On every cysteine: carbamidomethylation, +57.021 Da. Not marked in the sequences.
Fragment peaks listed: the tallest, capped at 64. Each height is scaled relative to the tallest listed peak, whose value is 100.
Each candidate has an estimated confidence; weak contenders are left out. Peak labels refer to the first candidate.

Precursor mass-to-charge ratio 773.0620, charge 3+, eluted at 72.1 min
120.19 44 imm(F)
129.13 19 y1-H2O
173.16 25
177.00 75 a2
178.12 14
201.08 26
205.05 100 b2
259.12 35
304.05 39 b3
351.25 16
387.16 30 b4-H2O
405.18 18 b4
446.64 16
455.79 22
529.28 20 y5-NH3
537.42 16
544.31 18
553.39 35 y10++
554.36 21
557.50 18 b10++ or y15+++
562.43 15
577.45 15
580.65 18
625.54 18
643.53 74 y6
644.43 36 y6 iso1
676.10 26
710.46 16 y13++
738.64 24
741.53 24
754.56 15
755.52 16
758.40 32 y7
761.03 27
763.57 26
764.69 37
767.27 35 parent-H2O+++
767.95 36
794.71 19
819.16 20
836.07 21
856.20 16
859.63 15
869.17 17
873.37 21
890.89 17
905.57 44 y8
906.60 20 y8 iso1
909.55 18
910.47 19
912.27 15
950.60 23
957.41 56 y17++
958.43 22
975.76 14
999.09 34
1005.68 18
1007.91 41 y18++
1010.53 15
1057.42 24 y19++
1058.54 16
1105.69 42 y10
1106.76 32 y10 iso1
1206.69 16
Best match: GFVTDQYSNTVTVFDPASLKK
Confidence: 0.90
Modified residues: none; Chemical formula: C105H161N25O34; Calculated monoisotopic mass: 2316.1638 Da; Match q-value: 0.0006; Observed mass: 2316.164 Da; Order taken from the database: G1-F2, D5-S8, N9-V11, T12-V13, P16-K21

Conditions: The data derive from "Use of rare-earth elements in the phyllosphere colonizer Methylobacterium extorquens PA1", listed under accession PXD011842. The sample under study is from Methylorubrum extorquens PA1. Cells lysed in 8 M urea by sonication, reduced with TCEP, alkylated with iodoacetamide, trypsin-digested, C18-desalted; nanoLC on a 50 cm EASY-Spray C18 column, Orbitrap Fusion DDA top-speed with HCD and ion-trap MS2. Conditions of this sample: strain: PA1; material: bacterial cells; setting: in planta (Arabidopsis thaliana phyllosphere). Proteolysis: trypsin. Fragmentation was carried out by HCD, with Orbitrap Fusion as the instrument. Fragments were measured at unit resolution, so match them within 0.5 m/z.